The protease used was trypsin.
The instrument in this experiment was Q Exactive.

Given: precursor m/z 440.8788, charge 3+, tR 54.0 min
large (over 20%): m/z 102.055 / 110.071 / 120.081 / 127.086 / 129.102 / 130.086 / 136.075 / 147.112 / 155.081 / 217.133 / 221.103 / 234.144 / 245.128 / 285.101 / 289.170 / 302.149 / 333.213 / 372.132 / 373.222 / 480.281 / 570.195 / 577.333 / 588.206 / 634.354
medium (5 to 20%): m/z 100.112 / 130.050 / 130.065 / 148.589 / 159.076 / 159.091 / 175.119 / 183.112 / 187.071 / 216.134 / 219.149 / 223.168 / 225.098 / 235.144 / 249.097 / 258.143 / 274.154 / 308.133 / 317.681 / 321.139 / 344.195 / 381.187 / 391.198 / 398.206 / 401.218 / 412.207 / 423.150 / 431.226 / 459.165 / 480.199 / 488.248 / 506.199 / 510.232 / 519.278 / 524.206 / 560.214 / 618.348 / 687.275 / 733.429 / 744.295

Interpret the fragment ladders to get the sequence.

Charge 3+ and m/z 440.8788 put the neutral mass of the precursor at 1319.615 Da.

y ladder as read from the C-terminus, with water plus a proton (19.018) as the base:
y1 147.112: +128.094 = K
y2 234.144: +87.032 = S
y3 333.213: +99.069 = V
y4 480.281: +147.068 = F
y5 577.333: +97.052 = P
y6 634.354: +57.021 = G
y7 733.429: +99.075 = V
Step from the final y ion to the whole peptide (MH+): 587.19 = residues not identified by this step

The b-ion series, read from the N-terminus, with a start of 1.007 (one proton):
b2 285.101: +284.094 = a gap (could be H + M(+15.99), in either order)
b3 372.132: +87.031 = S
b4 459.165: +87.033 = S
b5 588.206: +129.041 = E
b6 687.275: +99.069 = V
b7 744.295: +57.020 = G

Partial sequence: [284.094 Da]SSEVGPFVSK.

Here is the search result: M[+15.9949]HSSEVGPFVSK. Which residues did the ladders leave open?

284.094 Da is M[+15.9949]H, whose residues add up to 284.094.
The peptide's calculated mass is 1319.618 Da.

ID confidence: 99%
Interpreted peaks: [(147.112, "y_1"), (234.144, "y_2"), (333.213, "y_3"), (480.281, "y_4"), (577.333, "y_5"), (289.170, "y_5++"), (634.354, "y_6"), (317.681, "y_6++"), (733.429, "y_7"), (285.101, "b_2"), (372.132, "b_3"), (459.165, "b_4"), (588.206, "b_5"), (687.275, "b_6"), (744.295, "b_7"), (129.102, "y_1-H2O"), (130.086, "y_1-NH3"), (216.134, "y_2-H2O"), (221.103, "b_2-CH4SO"), (308.133, "b_3-CH4SO"), (524.206, "b_5-CH4SO"), (570.195, "b_5-H2O"), (560.214, "a_5"), (127.086, "internal-GP-CO"), (155.081, "internal-GP"), (217.133, "internal-PF-CO"), (225.098, "internal-HS"), (245.128, "internal-PF"), (302.149, "internal-GPF"), (344.195, "internal-PFV"), (401.218, "internal-VGPF"), (431.226, "internal-PFVS"), (102.055, "E immonium"), (110.071, "H immonium"), (120.081, "F immonium")]